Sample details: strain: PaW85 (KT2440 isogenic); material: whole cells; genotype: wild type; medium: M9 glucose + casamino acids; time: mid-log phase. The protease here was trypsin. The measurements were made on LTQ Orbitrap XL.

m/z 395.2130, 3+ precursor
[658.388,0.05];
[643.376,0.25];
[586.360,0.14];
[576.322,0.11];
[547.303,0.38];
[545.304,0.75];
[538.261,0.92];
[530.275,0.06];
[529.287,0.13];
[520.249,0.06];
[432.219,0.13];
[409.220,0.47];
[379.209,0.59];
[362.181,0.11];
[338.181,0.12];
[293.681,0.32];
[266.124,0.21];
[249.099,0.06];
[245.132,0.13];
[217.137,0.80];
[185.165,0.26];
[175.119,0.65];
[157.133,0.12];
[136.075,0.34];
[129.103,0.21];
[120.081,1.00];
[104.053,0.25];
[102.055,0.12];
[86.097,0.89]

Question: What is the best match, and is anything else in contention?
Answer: QHLPAVEAYR (99%)

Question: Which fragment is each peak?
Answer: y1 (175.119); y2 (338.181); y3 (409.220); y4 (538.261); b2 (266.124); b3 (379.209); b5 (547.303); y4-H2O (520.249); b2-NH3 (249.099); b3-NH3 (362.181); b5-H2O (529.287); b5-NH3 (530.275); imm L/I (86.097); imm E (102.055); imm Y (136.075)